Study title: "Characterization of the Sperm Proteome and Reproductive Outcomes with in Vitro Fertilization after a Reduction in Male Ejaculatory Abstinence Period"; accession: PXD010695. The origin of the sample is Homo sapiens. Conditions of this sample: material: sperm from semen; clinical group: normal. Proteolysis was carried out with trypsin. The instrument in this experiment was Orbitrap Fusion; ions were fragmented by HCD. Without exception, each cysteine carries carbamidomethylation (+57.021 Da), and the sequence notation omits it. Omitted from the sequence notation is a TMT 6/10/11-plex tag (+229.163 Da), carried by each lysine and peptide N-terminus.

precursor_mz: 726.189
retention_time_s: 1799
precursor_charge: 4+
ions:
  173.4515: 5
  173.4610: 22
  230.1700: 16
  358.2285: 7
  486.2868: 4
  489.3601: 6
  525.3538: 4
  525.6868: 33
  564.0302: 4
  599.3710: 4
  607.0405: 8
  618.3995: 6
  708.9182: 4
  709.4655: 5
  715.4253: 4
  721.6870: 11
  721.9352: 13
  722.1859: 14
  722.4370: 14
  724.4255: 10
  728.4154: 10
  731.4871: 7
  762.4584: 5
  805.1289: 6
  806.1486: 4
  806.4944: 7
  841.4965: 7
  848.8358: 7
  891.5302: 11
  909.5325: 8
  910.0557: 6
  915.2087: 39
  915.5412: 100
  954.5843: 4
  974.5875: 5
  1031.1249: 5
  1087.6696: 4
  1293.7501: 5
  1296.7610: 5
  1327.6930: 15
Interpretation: QQLELLEEDKKELELK (99%)
Mods: only the fixed ones; Theoretical neutral mass: 2900.7246 Da; Bonds covered: 12 of 15; Protein: Shootin-1 (SHTN1, A0MZ66); Taxon: Homo sapiens; Observed mass: 2900.727 Da
Annotated peaks: 525.6868 = y7^3 | 230.1700 = cleaved tag | 1327.6930 = b9 | 722.4370 = p-NH3^4 M+2 | 722.1859 = p-NH3^4 M+1 | 721.9352 = p-NH3^4 | 721.6870 = p-H2O^4 | 728.4154 = b4 | 724.4255 = b12^3 | 607.0405 = y9^3 | 848.8358 = y15^3 | 731.4871 = y4 | 841.4965 = b5 | 358.2285 = b1 | 489.3601 = y2 | 618.3995 = y3 | 910.0557 = y9^2 | 805.1289 = b14^3 | 974.5875 = y10^2 | 1031.1249 = y11^2 | 1087.6696 = y12^2 | 564.0302 = y8^3 | 486.2868 = b2 | 806.1486 = y14^3 | 954.5843 = b6 | 599.3710 = b3